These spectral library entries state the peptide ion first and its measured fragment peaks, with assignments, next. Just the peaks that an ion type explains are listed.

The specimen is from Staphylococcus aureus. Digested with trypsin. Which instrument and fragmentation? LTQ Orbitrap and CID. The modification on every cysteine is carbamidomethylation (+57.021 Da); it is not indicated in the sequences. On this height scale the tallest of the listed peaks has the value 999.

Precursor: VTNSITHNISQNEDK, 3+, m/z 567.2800
- [173.128,15] (a2)
- [201.123,43] (b2)
- [262.140,13] (y2)
- [360.662,14] (y6++)
- [402.198,17] (b4)
- [481.757,23] (b9-H2O++)
- [482.251,27] (b9-NH3++)
- [490.762,69] (b9++)
- [497.272,22] (b5-H2O)
- [500.574,10] (y13+++)
- [505.226,18] (y4)
- [515.282,23] (b5)
- [534.277,12] (b10++)
- [542.755,18] (y9++)
- [593.279,150] (y10++)
- [633.284,34] (y5)
- [649.820,80] (y11++)
- [693.336,137] (y12++)
- [710.843,10] (b13-H2O++)
- [719.850,13] (b13++)
- [720.316,209] (y6)
- [741.353,71] (y13-H2O++)
- [741.849,120] (y13-NH3++)
- [750.358,999] (y13++)
- [791.877,39] (y14-H2O++)
- [792.372,60] (y14-NH3++)
- [800.882,241] (y14++)
- [833.400,14] (y7)
- [867.430,11] (b8)
- [947.442,16] (y8)
- [980.515,13] (b9)
Confidence: very high, 99%

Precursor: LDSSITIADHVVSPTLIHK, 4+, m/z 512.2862
- [187.144,24] (internal-IT-CO)
- [201.124,59] (a2)
- [211.108,17] (b2-H2O)
- [215.139,15] (internal-IT)
- [229.119,168] (b2)
- [316.151,26] (b3)
- [345.719,14] (y6-H2O++)
- [354.725,32] (y6++)
- [377.562,12] (y10+++)
- [385.173,59] (b4-H2O)
- [397.256,19] (y3)
- [398.241,25] (y7++)
- [439.584,18] (y12+++)
- [447.775,11] (y8++)
- [477.277,28] (y13+++)
- [498.258,19] (b5-H2O)
- [548.655,156] (y15+++)
- [548.989,214] (y15+++ 13C)
- [565.839,13] (y10++)
- [577.666,72] (y16+++)
- [599.304,12] (b6-H2O)
- [606.677,768] (y17+++)
- [607.011,999] (y17+++ 13C)
- [611.389,11] (y5)
- [623.353,27] (y11++)
- [645.019,156] (y18+++)
- [645.353,208] (y18+++ 13C)
- [649.865,29] (y12-H2O++)
- [658.871,170] (y12++)
- [660.845,22] (b13-H2O++)
- [706.407,17] (y13-H2O++)
- [708.442,46] (y6)
- [715.413,99] (y13++)
- [756.932,22] (y14-H2O++)
- [765.936,208] (y14++)
- [795.473,70] (y7)
- [822.479,58] (y15++)
- [865.994,18] (y16++)
- [894.540,20] (y8)
Confidence: very high, 99%